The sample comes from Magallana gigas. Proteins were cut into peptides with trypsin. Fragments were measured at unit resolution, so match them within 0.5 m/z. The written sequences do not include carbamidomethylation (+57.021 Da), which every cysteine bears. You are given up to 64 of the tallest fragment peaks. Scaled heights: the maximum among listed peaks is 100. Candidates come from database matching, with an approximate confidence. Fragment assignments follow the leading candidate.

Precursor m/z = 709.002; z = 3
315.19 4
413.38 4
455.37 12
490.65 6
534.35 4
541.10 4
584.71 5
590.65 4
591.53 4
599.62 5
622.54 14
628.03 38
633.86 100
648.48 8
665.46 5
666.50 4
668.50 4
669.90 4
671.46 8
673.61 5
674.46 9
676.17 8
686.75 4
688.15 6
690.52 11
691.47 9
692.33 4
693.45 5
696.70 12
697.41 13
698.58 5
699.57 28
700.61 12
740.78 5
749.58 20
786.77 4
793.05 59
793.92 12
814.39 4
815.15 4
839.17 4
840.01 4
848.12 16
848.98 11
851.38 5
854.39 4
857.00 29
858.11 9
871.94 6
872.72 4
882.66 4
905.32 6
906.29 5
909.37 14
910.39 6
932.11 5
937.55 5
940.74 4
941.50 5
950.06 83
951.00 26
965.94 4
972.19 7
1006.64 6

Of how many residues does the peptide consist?
19 residues long.

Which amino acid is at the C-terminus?
Residue: arginine (R).

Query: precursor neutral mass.
2123.984 Da [(m/z − 1.00728) × 3].

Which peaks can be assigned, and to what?
909.37 is y8+ | 455.37 is y8++ | 534.35 is y10++ | 749.58 is y14++ | 793.05 is y15++ | 857.00 is y16++ | 950.06 is y17++ | 633.86 is y17+++ | 1006.64 is y18++ | 671.46 is y18+++ | 413.38 is b3+ | 848.12 is y16-H2O++ | 648.48 is y12++ or b12-H2O++ | 697.41 is b6-H2O+ or y13-NH3++ | 910.39 is y8+ isotope

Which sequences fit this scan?
ILWQSSDDLSAPGQDHEAR
Conf.: confident, 99%
Alternative assignments: none

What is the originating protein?
Phosphodiesterase delta-like protein (A0A8W8JUG7), residues 27 to 45 (shared; other genes: 1).

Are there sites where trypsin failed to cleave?
Missed sites: 0.